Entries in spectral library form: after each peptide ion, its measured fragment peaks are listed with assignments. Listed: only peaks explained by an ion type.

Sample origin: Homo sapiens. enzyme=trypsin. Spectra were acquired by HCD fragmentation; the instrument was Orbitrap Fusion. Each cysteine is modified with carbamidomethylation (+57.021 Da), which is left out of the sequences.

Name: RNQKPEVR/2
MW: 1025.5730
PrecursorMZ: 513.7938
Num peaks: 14
157.108 8 y1-H2O
175.119 38 y1
274.187 94 y2
500.282 12 y4
504.791 6 precursor-H2O++
505.282 100 precursor-NH3++
628.378 9 y5
725.405 23 a6
736.376 18 b6-NH3
753.400 90 b6
756.436 7 y6
824.471 9 a7
852.467 16 b7
870.484 22 y7
Chance of being right: 99%

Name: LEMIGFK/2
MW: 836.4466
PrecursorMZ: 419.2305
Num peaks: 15
120.081 100 Imm-F
129.102 55 y1-H2O
130.085 27 y1-NH3
147.113 57 y1
177.102 19 GF-CO internal
205.098 19 GF internal
215.139 100 a2
243.133 34 b2
294.181 32 y2
302.154 28 MIG internal
351.202 97 y3
464.286 41 y4
595.327 60 y5
706.360 24 y6-H2O
724.372 62 y6
Chance of being right: 99%

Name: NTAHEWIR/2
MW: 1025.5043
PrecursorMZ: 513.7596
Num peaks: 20
175.119 36 y1
188.103 23 a2
198.088 14 b2-H2O
199.071 7 b2-NH3
209.104 11 AH internal
216.098 33 b2
267.109 11 HE internal
269.124 10 b3-H2O
288.202 11 y2
338.146 8 AHE internal
370.696 55 y5++
406.216 13 y6++
456.739 7 y7++
474.284 44 y3
505.242 16 precursor-NH3++
603.326 90 y4
723.365 8 y5-NH3
740.384 100 y5
811.420 70 y6
912.462 8 y7
Chance of being right: 99%

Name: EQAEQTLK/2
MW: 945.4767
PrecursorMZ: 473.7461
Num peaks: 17
129.102 83 y1-H2O
130.086 44 y1-NH3
147.113 89 y1
201.087 38 AE internal
240.098 87 b2-H2O
258.109 17 b2
260.197 29 y2
311.135 27 b3-H2O
329.145 18 b3
361.245 40 y3
430.194 22 AEQT internal
465.235 21 precursor-NH3++
471.295 17 y4-H2O
489.308 30 y4
618.347 41 y5
689.384 100 y6
800.414 24 y7-NH3
Chance of being right: 99%

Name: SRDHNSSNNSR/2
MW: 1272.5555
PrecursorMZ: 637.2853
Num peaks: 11
175.118 21 y1
227.114 17 b2-NH3
262.151 19 y2
359.167 36 b3
577.267 16 y5
628.282 37 precursor-H2O++
628.774 66 precursor-NH3++
629.273 100 precursor-NH3++ iso1
778.338 25 y7
915.403 43 y8
1030.430 23 y9
Chance of being right: 99%